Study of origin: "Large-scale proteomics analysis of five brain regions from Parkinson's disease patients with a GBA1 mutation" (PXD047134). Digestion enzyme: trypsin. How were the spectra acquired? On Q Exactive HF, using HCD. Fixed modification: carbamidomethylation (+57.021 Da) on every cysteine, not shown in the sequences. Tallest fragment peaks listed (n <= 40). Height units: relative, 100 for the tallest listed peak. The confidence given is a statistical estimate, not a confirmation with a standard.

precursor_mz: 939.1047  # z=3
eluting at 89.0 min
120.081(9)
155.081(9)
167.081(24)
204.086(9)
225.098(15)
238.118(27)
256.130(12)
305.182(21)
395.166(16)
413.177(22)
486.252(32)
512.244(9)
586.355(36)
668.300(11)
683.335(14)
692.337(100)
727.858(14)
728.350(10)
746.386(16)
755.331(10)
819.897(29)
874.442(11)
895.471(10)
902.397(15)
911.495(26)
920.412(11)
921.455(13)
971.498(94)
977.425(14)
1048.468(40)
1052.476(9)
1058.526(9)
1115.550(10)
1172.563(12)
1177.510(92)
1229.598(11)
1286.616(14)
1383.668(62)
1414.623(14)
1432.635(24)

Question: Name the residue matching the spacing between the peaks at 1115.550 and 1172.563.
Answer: A residue mass of 57.021, that of glycine (G), matches the observed gap of 57.013.

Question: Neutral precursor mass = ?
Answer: 2814.292 Da, calculated as (m/z − 1.00728) × 3.

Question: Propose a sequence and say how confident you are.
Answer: SHSISSSSFGAEPSAPGGGGSPGACPALGTK
Estimated confidence: 99%

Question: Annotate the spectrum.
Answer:
- y3+, 305.182
- y6+, 586.355
- y7+, 746.386
- y9+, 874.442
- y10+, 971.498
- y10++, 486.252
- y11+, 1058.526
- y12+, 1115.550
- y13+, 1172.563
- y14+, 1229.598
- y15+, 1286.616
- y16+, 1383.668
- y16++, 692.337
- y17++, 727.858
- y19++, 819.897
- b2+, 225.098
- b5+, 512.244
- b9+, 920.412
- b10+, 977.425
- b11+, 1048.468
- b12+, 1177.510
- b15+, 1432.635
- y16-H2O++, 683.335
- b7-H2O+, 668.300
- b8-H2O+, 755.331
- b9-H2O+, 902.397
- b15-H2O+, 1414.623
- int(PG), 155.081
- int(PSA-H2O), 238.118
- int(PSA), 256.130
- int(PGGGGS), 413.177
- Imm-F, 120.081

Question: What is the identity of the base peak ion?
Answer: m/z: 692.337 | Ion: y16++ | Description: the last 16 residues (PGGGGSPGACPALGTK), charge 2+

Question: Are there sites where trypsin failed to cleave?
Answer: Missed cleavages: none.